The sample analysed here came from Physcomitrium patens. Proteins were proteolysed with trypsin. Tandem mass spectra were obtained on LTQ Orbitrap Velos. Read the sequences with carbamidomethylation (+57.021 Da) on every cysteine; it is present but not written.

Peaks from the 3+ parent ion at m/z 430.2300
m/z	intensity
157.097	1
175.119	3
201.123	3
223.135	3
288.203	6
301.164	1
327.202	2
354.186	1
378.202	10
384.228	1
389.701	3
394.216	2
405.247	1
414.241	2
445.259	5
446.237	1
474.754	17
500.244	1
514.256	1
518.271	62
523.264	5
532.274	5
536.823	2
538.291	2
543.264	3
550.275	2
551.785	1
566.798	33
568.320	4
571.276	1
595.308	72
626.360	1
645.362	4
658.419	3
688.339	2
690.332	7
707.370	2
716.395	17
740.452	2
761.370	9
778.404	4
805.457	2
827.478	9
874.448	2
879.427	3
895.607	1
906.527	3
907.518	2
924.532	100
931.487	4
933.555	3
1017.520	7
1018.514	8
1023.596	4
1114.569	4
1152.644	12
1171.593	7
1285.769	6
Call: VGPSGLAFDNRR, probability 99%
Modifications: none; Chemical formula: C55H89N19O17; Theoretical neutral mass: 1287.6684 Da; Intensity explained: 53%; From protein: Subtilisin-like protease (LOC112295146, A0A2K1J0K0); Location: 533-544; Neutral mass: 1287.668 Da; Residues the ladder does not order: G5-L6, F8-D9, N10-R11
Ion assignments: y1 at 175.12, y3 at 445.26, y3^2 at 223.14, y5^2 at 354.19, y6^2 at 389.70, y8^2 at 474.75, y9^2 at 518.27, y10^2 at 566.80, y10^3 at 378.20, y11^2 at 595.31, b2 at 157.10, b11 at 1114.57, y4-17 at 543.26, y5-17 at 690.33, y6-17 at 761.37, y7-17 at 874.45, y9-18 at 1017.52, y9-17 at 1018.51, y11-18 at 1171.59